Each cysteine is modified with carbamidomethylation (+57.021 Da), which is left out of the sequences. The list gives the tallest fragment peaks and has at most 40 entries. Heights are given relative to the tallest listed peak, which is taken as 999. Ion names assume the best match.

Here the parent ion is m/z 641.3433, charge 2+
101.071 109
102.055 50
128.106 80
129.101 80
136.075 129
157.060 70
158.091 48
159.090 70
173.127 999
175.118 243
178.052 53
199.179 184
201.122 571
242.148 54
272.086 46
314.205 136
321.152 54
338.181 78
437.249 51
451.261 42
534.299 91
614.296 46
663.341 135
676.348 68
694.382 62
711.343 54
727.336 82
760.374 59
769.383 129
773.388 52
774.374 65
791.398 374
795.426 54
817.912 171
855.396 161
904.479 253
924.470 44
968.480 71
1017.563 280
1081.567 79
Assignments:
101.071 → Q immonium
102.055 → E immonium
136.075 → Y immonium
158.091 → y1-NH3
173.127 → a2
175.118 → y1
201.122 → b2
242.148 → internal-IQ
314.205 → b3
321.152 → y2-NH3
338.181 → y2
451.261 → y3
534.299 → y4-CH4SO
663.341 → y5-CH4SO
727.336 → y5
791.398 → y6-CH4SO
855.396 → y6
904.479 → y7-CH4SO
968.480 → y7
1017.563 → y8-CH4SO
1081.567 → y8
Best candidate: TVLIQEM[Oxidation]IYR 99%
Monoisotopic mass: 1280.6799 Da | Explained intensity: 74% | Backbone bonds with an ion: 7 of 9 | Measured neutral mass: 1280.672 Da

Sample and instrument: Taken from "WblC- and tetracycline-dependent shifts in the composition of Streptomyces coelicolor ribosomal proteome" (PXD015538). The sample is from Streptomyces coelicolor A3(2). Conditions of this sample: strain: A3(2); material: 70S ribosome fraction; genotype: wild type; treatment: untreated. enzyme=trypsin. The spectra come from Q Exactive, and fragmentation was by HCD.